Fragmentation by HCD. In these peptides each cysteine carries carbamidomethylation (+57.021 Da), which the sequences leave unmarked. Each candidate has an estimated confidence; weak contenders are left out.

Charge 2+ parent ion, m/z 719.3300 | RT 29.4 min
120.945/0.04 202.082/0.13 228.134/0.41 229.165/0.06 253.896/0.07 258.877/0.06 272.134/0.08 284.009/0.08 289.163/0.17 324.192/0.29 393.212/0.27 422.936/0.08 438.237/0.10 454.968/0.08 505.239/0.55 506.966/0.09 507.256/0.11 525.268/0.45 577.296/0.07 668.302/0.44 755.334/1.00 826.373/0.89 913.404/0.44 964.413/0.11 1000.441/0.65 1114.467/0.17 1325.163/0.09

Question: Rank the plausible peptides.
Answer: (-17.03)-QVLNSSASYSENR [0.90]

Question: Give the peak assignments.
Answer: internal-NS = 202.08, internal-LN = 228.13, y2-NH3+ = 272.13, y2+ = 289.16, b3+ = 324.19, b4+ = 438.24, y4+ = 505.24, b5-H2O+ = 507.26, b5+ = 525.27, y5+ = 668.30, y6+ = 755.33, y7+ = 826.37, y8+ = 913.40, y9+ = 1000.44

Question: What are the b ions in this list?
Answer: b3, b4 and b5.

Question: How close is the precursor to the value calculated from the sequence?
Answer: Calc. m/z 719.3339, error -5.4 ppm.

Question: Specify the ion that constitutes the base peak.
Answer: The peak at m/z 755.334 is assigned to y6+, which represents the last 6 residues (SYSENR), charge 1+.

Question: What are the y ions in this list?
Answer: y2, y4, y5, y6, y7, y8 and y9.